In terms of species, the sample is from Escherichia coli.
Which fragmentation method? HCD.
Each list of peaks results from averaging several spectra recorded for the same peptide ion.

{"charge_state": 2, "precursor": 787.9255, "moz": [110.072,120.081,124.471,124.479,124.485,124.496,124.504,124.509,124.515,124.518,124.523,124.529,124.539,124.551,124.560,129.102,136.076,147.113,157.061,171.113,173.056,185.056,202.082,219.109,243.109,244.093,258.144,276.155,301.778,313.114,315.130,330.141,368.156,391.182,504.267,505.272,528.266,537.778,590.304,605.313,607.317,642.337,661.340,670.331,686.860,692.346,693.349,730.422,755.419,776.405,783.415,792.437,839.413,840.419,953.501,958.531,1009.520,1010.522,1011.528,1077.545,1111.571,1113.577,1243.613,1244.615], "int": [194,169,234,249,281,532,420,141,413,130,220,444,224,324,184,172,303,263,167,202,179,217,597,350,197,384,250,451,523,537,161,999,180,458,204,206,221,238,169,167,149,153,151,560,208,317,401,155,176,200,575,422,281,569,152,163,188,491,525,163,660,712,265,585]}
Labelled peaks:
110.07 immonium H
120.08 immonium F
171.11 b2
258.14 b3
537.78 b10++
642.34 a6
670.33 b6
686.86 b13++
755.42 a7
783.42 b7
792.44 y8
Leading candidate: LGSQFHIPHGLANAL
Match probability: 90%
Chemical formula: C72H111N21O19
Calculated mass: 1573.8365 Da
Bonds covered: 6 of 14
Protein's organism: Escherichia coli